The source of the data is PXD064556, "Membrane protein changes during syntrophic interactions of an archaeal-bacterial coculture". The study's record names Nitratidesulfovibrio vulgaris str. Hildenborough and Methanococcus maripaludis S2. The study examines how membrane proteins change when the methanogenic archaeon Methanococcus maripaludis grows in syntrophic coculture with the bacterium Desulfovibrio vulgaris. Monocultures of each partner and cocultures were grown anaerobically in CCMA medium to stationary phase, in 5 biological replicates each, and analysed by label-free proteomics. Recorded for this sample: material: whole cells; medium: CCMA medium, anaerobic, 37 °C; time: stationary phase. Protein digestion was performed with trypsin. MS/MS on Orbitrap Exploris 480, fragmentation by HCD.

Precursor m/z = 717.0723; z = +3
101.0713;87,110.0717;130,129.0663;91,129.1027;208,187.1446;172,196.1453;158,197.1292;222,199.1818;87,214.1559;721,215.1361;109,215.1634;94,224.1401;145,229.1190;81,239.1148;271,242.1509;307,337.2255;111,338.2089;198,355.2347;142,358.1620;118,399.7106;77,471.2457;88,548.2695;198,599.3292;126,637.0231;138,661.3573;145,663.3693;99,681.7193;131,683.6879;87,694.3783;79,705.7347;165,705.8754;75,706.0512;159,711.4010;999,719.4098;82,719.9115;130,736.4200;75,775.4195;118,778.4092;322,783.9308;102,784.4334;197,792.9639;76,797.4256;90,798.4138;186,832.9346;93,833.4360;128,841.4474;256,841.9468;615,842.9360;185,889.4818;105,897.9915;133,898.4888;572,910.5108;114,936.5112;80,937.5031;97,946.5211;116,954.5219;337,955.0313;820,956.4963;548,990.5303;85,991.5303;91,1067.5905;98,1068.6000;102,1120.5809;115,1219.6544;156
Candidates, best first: {"QILLDEIEKLGVHLSKNEA": "99%"}
Modifications: none | Elemental formula: C95H161N25O31 | Intensity explained: 47% | Organism: Nitratidesulfovibrio vulgaris | Observed mass: 2148.195 Da | Order not fixed by the main ion series: Q1-I2, I7-E8, L10-V12, S15-A19
Annotation: 101.0713: a1 | 110.0717: imm H | 214.1559: a2 | 224.1401: b2-18 | 229.1190: internal LD | 242.1509: b2 | 337.2255: b3-18 | 338.2089: b3-17 | 355.2347: b3 | 358.1620: internal LDE | 399.7106: y7(2+) | 471.2457: internal LLDE | 548.2695: y5 | 661.3573: y6 | 694.3783: b6-18 | 711.4010: prec-17(3+) | 719.4098: y13(2+) | 719.9115: y13(2+) isotope | 736.4200: b13-17(2+) | 775.4195: y14-17(2+) | 783.9308: y14(2+) | 792.9639: b14-17(2+) | 798.4138: y7 | 832.9346: y15-17(2+) | 833.4360: y15-17(2+) isotope | 841.4474: y15(2+) | 889.4818: y16-17(2+) | 897.9915: y16(2+) | 936.5112: b8-18 | 954.5219: b8 | 1067.5905: y10 | 1068.6000: y10 isotope